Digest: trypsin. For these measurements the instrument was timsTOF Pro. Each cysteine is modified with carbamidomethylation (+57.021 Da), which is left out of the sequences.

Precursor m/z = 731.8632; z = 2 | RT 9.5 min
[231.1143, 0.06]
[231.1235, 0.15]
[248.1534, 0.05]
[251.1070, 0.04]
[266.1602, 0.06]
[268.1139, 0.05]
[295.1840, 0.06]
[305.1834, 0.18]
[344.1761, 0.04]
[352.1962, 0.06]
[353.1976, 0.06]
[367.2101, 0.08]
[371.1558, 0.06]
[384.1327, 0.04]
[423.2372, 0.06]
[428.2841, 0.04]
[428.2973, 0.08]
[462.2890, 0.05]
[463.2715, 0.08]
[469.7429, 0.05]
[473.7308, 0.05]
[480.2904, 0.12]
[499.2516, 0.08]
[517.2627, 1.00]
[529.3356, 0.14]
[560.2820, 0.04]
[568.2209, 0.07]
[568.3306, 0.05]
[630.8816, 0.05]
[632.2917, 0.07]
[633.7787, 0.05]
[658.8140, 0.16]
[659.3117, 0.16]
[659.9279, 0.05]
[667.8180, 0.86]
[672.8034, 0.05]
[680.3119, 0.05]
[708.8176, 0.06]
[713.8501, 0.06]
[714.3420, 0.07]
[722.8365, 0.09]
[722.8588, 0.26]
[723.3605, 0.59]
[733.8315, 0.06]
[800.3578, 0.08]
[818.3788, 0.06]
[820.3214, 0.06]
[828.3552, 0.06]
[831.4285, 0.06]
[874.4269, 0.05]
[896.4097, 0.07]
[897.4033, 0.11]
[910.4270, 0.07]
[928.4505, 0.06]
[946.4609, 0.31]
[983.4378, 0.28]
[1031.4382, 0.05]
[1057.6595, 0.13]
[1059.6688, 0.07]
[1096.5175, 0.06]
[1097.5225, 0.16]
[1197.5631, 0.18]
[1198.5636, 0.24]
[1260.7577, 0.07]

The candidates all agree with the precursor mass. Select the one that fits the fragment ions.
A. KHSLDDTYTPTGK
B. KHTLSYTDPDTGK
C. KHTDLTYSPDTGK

B, namely KHTLSYTDPDTGK.

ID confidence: almost certain, 99%
Fragment assignments: 248.1534 = b2-18, 266.1602 = b2, 305.1834 = y3, 352.1962 = int HTL, 367.2101 = b3, 371.1558 = int PDTG, 462.2890 = b4-18, 463.2715 = b4-17, 473.7308 = b8^2, 480.2904 = b4, 499.2516 = y5-18, 517.2627 = y5, 632.2917 = y6, 658.8140 = b12^2, 659.3117 = y12-17^2, 667.8180 = y12^2, 722.8588 = precursor-18^2, 723.3605 = precursor-17^2, 831.4285 = b7, 896.4097 = y8, 928.4505 = b8-18, 946.4609 = b8, 983.4378 = y9, 1096.5175 = y10, 1197.5631 = y11, 1198.5636 = y11 M+1